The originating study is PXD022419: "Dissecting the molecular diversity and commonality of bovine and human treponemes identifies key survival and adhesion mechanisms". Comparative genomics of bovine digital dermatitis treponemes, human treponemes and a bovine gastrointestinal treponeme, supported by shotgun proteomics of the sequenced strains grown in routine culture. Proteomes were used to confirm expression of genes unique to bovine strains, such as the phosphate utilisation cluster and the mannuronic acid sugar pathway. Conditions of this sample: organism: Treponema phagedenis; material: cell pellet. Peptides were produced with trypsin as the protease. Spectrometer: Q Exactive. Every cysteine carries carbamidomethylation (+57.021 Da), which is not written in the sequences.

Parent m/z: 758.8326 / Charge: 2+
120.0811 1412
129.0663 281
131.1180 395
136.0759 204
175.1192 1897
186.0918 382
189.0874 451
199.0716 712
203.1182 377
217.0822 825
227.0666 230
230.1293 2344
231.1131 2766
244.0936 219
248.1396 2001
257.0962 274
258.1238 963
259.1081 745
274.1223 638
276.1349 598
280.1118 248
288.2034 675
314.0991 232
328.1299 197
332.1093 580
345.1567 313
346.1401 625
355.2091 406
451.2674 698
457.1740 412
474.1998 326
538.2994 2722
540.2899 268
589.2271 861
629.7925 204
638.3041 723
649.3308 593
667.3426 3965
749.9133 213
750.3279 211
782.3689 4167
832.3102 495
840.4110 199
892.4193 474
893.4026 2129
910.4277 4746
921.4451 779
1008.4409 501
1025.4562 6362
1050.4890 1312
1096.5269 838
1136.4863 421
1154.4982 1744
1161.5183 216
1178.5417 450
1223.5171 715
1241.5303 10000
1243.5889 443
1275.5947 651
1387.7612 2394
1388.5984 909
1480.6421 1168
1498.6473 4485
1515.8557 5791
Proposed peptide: QFSEDQDESYIR (0.99)
Elemental formula: C64H93N17O26
Share of listed intensity explained: 64%
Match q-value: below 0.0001
Neutral mass: 1515.651 Da
Order not fixed by the main ion series: none
Assignments: 175.12 [y1], 288.20 [y2], 451.27 [y3], 538.30 [y4], 667.34 [y5], 782.37 [y6], 910.43 [y7], 1025.46 [y8], 1154.50 [y9], 1241.53 [y10], 1388.60 [y11], 276.13 [b2], 649.33 [y5-18], 892.42 [y7-18], 893.40 [y7-17], 1136.49 [y9-18], 1223.52 [y10-18], 258.12 [b2-18], 259.11 [b2-17], 345.16 [b3-18], 346.14 [b3-17], 474.20 [b4-18], 589.23 [b5-18], 832.31 [b7-18], 248.14 [a2], 189.09 [int(SE-28)], 199.07 [int(SE-18)], 217.08 [int(SE)], 244.09 [int(DQ)], 314.10 [int(SED-18)], 332.11 [int(SED)], 120.08 [imm F], 136.08 [imm Y]
Probable co-eluting peptide: GANPQENENELFR, 2+, precursor 759.36. Ions: 129.07 [b2], 921.45 [y7], 1050.49 [y8], 1178.54 [y9], 1275.59 [y10]